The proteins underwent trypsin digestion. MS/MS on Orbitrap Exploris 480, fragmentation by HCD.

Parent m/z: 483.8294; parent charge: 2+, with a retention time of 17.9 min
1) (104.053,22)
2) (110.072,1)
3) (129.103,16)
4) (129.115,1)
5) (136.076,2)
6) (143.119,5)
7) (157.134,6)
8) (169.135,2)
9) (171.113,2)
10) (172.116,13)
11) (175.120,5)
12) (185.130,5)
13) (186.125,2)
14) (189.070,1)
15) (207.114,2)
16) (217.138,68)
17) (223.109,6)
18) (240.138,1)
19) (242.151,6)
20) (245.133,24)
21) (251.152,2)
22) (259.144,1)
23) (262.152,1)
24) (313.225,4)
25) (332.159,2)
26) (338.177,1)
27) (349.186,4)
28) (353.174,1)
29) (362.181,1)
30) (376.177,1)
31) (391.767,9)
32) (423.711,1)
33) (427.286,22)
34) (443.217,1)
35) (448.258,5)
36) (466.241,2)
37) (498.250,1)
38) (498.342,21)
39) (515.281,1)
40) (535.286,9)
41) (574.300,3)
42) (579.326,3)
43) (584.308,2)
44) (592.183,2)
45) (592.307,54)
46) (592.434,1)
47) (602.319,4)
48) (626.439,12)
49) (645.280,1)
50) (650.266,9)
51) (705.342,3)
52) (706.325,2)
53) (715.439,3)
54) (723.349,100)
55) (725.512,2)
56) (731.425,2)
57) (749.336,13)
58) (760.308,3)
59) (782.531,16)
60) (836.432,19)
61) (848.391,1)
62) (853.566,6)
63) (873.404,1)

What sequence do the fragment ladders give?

Precursor record: m/z 483.8294 | charge 2+ | neutral mass 965.644 Da.

y series, read from the C-terminus, starting from water plus a proton (19.018):
y1 175.120: +156.102 = R
y ion 498.342: +323.222 = residues not identified by this step
y ion 626.439: +128.097 = K
y ion 725.512: +99.073 = V
y ion 782.531: +57.019 = G
y ion 853.566: +71.035 = A
Between the last y ion and the whole peptide (MH+): 113.09 = L/I

Stepping through the b ions from the N-terminus, beginning from a proton (1.007):
b2 185.130: +184.123 = a gap that fits A + L/I (order open)
b3 242.151: +57.021 = G

From these steps alone: LAGVK{323.222}R. L = Leu or Ile.

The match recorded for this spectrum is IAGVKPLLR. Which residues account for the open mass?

Gap 323.222 -> PLL (323.221)
The whole peptide comes to 965.639 Da, against 965.644 measured.

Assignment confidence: 0.99
Labelled peaks: 175.120 y1 +R, 498.342 y4 +PLL, 626.439 y5 +K, 725.512 y6 +V, 782.531 y7 +G, 391.767 y7^2, 853.566 y8 +A, 427.286 y8^2, 185.130 b2 +IA, 242.151 b3 +G, 157.134 a2, 129.115 R immonium
Likely also present: MLMGSVSSR (2+), giving 245.133 b2, 262.152 y2, 349.186 y3, 376.177 b3, 535.286 y5, 592.307 y6, 706.325 b7, 723.349 y7, 836.432 y8